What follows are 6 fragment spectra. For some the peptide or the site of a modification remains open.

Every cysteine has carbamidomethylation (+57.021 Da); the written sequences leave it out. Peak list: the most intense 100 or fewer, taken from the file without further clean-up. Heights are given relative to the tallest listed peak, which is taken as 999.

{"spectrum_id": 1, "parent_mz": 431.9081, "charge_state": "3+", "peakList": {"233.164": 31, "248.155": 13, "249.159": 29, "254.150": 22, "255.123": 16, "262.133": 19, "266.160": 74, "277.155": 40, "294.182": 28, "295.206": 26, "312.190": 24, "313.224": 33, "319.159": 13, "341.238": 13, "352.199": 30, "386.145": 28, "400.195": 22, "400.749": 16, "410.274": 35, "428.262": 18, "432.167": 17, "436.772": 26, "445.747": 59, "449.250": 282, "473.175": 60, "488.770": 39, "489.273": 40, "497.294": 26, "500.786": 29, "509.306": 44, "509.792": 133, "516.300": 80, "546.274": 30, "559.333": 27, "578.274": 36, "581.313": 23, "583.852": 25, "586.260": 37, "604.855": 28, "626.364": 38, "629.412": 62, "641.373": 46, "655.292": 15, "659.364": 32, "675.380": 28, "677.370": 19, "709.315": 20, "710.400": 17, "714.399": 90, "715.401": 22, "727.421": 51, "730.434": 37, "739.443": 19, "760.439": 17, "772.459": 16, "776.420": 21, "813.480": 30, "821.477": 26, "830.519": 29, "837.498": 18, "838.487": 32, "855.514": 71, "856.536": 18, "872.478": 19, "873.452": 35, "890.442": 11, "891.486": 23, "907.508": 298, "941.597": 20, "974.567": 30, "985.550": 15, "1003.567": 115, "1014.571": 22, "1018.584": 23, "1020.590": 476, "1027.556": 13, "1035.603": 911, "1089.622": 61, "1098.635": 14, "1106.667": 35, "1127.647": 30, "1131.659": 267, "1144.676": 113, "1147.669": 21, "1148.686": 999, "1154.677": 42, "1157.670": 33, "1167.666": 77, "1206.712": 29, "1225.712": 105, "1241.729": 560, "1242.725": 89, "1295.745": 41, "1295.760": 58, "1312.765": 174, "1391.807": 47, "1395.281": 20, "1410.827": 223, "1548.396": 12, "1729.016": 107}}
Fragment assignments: 449.25 = y4+, 714.40 = y6+, 1089.62 = y9+, 489.27 = y8++ 13C, 488.77 = y8++, 352.20 = y3+, 813.48 = y7+, 715.40 = y6+ 13C
Putative IDs: {"GFIYVHKPPVH": 0.70, "another sequence or form": 0.30}

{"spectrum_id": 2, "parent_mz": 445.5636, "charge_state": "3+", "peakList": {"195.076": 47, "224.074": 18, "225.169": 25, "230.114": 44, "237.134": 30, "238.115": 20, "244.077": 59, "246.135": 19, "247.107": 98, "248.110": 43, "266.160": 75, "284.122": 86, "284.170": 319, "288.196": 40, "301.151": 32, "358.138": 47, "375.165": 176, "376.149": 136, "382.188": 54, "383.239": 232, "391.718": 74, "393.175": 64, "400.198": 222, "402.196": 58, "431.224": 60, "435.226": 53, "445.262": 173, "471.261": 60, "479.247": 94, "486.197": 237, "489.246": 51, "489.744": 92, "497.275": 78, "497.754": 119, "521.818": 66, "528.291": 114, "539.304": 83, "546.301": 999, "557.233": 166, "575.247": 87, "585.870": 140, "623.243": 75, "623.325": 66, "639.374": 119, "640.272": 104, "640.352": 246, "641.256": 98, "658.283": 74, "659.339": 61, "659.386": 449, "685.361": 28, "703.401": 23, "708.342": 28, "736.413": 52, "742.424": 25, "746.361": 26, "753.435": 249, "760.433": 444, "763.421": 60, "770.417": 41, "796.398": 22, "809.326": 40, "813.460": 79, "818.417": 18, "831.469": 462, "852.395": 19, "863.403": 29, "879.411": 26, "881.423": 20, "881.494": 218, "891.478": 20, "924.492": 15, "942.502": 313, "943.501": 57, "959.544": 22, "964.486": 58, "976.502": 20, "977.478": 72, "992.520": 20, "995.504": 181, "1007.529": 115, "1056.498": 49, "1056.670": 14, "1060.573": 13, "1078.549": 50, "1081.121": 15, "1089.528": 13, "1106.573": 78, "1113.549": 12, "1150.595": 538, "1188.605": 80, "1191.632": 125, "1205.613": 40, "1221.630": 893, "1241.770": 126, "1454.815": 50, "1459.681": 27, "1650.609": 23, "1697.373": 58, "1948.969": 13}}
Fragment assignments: 546.30 = y4+, 831.47 = y7+, 659.39 = y5+, 760.43 = y6+, 284.17 = y2+, 942.50 = y8-NH3+, 486.20 = b4-H2O+, 383.24 = y3+, 400.20 = YVH internal, 375.17 = YT(-h2o)Q internal, 557.23 = b5-H2O+, 376.15 = b3+, 528.29 = y4-H2O+, 575.25 = b5+, 1188.61 = y10-NH3+, 813.46 = y7-H2O+, 266.16 = y2-H2O+, 658.28 = b6-H2O+, 471.26 = y8-H2O++, 943.50 = y8-NH3+ 13C, 358.14 = b3-H2O+, 301.15 = QAT internal, 742.42 = y6-H2O+
Putative IDs: {"EYT(-h2o)QATIYVHK": 0.50, "E(-h2o)YTQATIYVHK": 0.35, "another sequence or form": 0.15}
Positional isomers that this scan does not fully resolve.
Protein match: Ubiquitin carboxyl-terminal hydrolase 48 (Usp48, Q3V0C5) | Organism: Mus musculus

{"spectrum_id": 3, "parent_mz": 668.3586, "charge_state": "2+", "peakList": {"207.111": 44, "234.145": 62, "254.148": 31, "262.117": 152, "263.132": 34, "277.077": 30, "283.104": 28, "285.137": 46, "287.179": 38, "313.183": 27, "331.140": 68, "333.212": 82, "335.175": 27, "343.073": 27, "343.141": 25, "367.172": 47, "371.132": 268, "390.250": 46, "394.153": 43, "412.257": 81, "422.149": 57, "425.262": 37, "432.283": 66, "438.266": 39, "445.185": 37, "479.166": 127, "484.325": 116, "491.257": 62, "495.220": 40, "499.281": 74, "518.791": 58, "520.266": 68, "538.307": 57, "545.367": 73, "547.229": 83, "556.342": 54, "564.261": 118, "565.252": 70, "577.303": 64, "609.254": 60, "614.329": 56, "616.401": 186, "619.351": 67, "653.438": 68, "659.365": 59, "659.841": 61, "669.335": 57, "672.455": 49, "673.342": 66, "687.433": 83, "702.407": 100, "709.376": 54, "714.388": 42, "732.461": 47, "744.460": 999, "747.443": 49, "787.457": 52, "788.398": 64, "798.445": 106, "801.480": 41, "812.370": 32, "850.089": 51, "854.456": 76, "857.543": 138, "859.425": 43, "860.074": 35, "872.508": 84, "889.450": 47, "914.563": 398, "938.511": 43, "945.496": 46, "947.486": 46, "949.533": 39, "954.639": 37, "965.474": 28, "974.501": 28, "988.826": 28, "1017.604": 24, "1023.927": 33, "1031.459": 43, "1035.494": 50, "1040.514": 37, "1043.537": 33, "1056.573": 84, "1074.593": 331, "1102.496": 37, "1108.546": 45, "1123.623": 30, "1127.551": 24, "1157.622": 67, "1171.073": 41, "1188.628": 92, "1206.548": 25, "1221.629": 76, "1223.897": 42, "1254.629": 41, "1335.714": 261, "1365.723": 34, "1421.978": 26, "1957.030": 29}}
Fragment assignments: 744.46 = y8+, 914.56 = y10+, 1074.59 = y11+, 616.40 = y6+, 262.12 = b2+, 857.54 = y9+, 479.17 = b4+, 1188.63 = y12+, 1056.57 = y11-H2O+, 687.43 = y7+, 333.21 = y3+, 545.37 = y5+, 331.14 = CGI internal, 432.28 = y4+, 234.15 = y2+, 659.84 = parent-NH3++, 422.15 = b3+, 394.15 = a3+, 445.19 = NCGI internal
Putative IDs: {"FNCGIGAALVVSK": 0.99}
PTMs: only the fixed ones | Protein match: Trifunctional purine biosynthetic protein adenosine-3 (Gart, Q64737) | Organism: Mus musculus | Order taken from the database: S12-K13

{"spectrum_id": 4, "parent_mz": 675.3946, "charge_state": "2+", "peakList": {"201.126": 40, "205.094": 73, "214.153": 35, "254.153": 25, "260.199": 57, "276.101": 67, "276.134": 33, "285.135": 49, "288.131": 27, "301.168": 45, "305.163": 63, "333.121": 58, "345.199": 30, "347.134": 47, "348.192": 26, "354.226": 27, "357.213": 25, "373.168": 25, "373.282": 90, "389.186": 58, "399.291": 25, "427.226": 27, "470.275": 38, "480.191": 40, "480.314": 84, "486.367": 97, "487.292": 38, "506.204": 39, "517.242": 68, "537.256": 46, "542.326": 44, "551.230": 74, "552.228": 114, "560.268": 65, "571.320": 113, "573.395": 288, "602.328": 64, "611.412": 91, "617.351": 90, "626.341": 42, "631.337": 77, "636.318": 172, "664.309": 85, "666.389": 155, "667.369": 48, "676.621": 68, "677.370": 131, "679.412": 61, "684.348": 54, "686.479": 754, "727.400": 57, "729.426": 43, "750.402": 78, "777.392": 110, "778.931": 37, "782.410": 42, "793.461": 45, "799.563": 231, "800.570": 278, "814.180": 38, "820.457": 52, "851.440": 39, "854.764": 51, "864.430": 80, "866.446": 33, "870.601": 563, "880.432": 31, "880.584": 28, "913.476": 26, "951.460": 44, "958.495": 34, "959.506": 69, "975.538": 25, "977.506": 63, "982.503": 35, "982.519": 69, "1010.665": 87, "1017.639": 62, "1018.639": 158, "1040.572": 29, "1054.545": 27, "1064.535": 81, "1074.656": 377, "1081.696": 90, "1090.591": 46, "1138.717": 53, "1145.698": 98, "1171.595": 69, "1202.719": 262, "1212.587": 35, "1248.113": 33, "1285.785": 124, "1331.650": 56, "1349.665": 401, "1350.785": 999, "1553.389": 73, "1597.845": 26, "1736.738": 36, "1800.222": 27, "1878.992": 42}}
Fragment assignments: 686.48 = y6+, 870.60 = y8+, 1074.66 = y10+, 573.40 = y5+, 1202.72 = y12+, 799.56 = y7+, 636.32 = a7+, 666.39 = parent-H2O++, 777.39 = b8+, 1145.70 = y11+, 486.37 = y4+, 1081.70 = y11-CH4SO+, 373.28 = y3+, 1010.67 = y10-CH4SO+, 664.31 = b7+, 864.43 = b9+, 551.23 = b6+, 205.09 = b2+, 959.51 = b10-H2O+, 276.10 = AGM(ox) internal, 977.51 = b10+, 1017.64 = y9+, 333.12 = GAGM(ox) internal, 389.19 = GM(ox)AI internal, 260.20 = y2+, 1138.72 = y12-CH4SO+, 1090.59 = b11+, 480.19 = b5+, 276.13 = b3+
Putative IDs: {"FGAGM(ox)AILSLLLK": 0.99}
PTMs: oxidation on M5 | Protein match: Type-1 angiotensin II receptor-associated protein (Agtrap, Q9WVK0) | Organism: Mus musculus | Order taken from the database: L12-K13

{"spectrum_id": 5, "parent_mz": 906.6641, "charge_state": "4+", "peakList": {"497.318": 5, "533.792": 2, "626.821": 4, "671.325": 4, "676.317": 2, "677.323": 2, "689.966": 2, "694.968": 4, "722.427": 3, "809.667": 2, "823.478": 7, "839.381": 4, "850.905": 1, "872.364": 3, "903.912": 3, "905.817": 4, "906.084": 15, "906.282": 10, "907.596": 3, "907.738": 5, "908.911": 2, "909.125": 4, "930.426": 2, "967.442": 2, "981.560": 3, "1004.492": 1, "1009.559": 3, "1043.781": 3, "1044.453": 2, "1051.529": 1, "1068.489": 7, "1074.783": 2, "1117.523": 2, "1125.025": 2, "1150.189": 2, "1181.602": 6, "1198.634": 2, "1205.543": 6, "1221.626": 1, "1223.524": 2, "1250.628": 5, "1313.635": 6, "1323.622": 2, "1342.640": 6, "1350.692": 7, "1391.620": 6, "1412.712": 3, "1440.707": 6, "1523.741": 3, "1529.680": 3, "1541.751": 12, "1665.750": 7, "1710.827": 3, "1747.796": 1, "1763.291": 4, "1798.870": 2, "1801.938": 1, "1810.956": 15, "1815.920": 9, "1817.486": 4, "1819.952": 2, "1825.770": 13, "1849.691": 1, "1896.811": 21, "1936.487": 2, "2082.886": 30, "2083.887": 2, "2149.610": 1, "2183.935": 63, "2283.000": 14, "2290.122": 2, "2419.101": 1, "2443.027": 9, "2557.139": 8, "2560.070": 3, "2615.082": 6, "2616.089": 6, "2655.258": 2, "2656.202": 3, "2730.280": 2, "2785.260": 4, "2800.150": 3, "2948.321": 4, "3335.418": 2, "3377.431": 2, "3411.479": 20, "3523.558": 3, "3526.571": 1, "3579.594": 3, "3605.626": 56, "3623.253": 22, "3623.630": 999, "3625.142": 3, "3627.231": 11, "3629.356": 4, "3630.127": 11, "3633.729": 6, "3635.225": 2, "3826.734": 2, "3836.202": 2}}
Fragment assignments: 3623.63 = parent+, 2183.94 = y16+, 2082.89 = y15+, 1896.81 = y14+, 3411.48 = y26+, 2283.00 = y17+, 1825.77 = y13+, 1541.75 = b13+, 2443.03 = y18+, 1665.75 = y12+, 1068.49 = y8+, 823.48 = b7+, 1440.71 = b12+, 2616.09 = y20+ 13C, 1181.60 = b10+, 2615.08 = y20+, 1391.62 = y10+, 1205.54 = y9+, 497.32 = b4+, 2785.26 = b22+, 2948.32 = b23+, 671.33 = b11++, 839.38 = y6+, 694.97 = y15+++, 1523.74 = b13-H2O+, 872.36 = y20+++, 1009.56 = b8+, 1412.71 = a12+, 981.56 = a8+, 722.43 = b6+, 1323.62 = b11-H2O+, 967.44 = y7+, 2083.89 = y15+ 13C, 533.79 = b9++, 676.32 = y5+, 1798.87 = b15+, 2419.10 = b19+
Putative IDs: {"VLQRPQTWGDCVTWACHHWHTQYCNNIR": 0.60, "another sequence or form": 0.40}

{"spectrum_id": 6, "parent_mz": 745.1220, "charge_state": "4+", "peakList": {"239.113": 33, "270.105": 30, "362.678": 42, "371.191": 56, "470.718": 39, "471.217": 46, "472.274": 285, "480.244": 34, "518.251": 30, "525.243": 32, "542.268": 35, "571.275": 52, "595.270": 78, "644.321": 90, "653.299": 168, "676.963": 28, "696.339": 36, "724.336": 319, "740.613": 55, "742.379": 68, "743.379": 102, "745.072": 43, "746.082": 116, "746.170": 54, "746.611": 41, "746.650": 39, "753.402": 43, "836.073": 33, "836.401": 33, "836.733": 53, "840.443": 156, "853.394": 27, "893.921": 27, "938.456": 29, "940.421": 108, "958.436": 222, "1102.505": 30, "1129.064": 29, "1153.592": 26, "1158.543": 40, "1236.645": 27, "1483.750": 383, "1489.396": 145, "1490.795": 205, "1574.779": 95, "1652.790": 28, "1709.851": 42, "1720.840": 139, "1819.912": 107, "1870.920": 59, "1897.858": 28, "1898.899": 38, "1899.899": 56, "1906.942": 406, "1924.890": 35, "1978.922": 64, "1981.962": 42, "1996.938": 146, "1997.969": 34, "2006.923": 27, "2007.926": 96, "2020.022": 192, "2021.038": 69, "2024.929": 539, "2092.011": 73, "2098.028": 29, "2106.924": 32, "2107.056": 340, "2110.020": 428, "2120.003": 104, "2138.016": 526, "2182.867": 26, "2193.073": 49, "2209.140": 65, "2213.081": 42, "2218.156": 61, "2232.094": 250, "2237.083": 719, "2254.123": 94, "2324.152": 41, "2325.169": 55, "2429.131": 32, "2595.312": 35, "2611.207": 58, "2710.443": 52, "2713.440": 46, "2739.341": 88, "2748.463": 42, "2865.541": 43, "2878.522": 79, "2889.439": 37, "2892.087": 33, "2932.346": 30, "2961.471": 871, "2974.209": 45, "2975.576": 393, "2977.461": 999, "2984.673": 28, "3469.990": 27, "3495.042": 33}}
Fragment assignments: 2977.46 = parent+, 2237.08 = b19+, 2024.93 = b17+, 2138.02 = b18+, 2110.02 = a18+, 1906.94 = y16+, 2107.06 = y18+, 724.34 = b7+, 472.27 = y4+, 958.44 = b9+, 2020.02 = y17+, 653.30 = b6+, 840.44 = y8+, 1996.94 = a17+, 1720.84 = y14+, 940.42 = b9-H2O+, 1819.91 = y15+, 2120.00 = b18-H2O+, 2254.12 = y19+, 644.32 = y6+, 2739.34 = y24+, 595.27 = PGDPLD internal, 2021.04 = y17+ 13C, 371.19 = y7++, 740.61 = parent-H2O++++, 836.73 = b22+++ 13C2, 471.22 = b9-H2O++ 13C, 1158.54 = b11+, 470.72 = b9-H2O++, 696.34 = a7+, 480.24 = PGDPL internal, 239.11 = b2+, 836.40 = b22+++ 13C, 836.07 = b22+++, 525.24 = b5+, 853.39 = b8-H2O+, 2006.92 = b17-H2O+
Putative IDs: {"THTQGQAFSLSVFHHW(diox)QIVPGDPLDK": 0.80, "another sequence or form": 0.20}

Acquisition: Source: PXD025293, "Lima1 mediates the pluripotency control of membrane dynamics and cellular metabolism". Sample: Mus musculus. The proteins had been digested by trypsin. What were the spectra measured on? timsTOF Pro. These are deconvoluted peaks, so an ion of higher charge, the precursor included, can appear at its 1+ m/z.